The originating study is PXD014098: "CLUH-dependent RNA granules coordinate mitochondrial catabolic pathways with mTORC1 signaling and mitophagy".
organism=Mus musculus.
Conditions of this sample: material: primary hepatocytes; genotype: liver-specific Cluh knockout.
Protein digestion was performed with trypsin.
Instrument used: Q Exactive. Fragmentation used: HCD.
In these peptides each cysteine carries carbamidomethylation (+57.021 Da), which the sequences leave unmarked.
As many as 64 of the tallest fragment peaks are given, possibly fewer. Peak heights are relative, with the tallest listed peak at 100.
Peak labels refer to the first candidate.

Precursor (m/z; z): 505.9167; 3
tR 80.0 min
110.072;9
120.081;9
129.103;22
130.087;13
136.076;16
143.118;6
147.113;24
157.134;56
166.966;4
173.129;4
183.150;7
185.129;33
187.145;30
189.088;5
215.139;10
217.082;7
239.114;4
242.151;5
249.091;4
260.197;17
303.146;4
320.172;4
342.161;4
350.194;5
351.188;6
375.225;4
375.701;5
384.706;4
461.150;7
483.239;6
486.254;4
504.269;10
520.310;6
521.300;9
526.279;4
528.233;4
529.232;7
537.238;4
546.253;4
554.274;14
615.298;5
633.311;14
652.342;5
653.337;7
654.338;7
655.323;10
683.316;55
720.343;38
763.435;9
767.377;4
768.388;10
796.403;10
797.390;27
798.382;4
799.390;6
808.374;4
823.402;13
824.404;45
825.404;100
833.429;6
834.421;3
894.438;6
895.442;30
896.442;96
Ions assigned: 129.103 is y1-H2O+, 130.087 is y1-NH3+, 136.076 is Y immonium, 147.113 is y1+, 260.197 is y2+, 303.146 is b2-NH3+, 320.172 is b2+, 342.161 is b5++, 375.225 is y3+, 461.150 is internal SEED, 483.239 is b3+, 486.254 is y4-H2O+, 504.269 is y4+, 526.279 is a4+, 554.274 is b4+, 615.298 is y5-H2O+, 633.311 is y5+, 655.323 is a5+, 683.316 is b5+, 720.343 is y6+, 796.403 is b6+, 833.429 is y7+
First choice: YRYAELSEEDLK
Probability correct: 0.99
Competing matches: none
Mods: none
Formula: C67H102N16O24
Theoretical neutral mass: 1514.7253 Da
Error: +2.0 ppm
Source protein: NAD kinase 2, mitochondrial (Nadk2, Q8C5H8)
Residues: 75-86
Taxon: Mus musculus
Residues whose order the peaks leave open: Y1-R2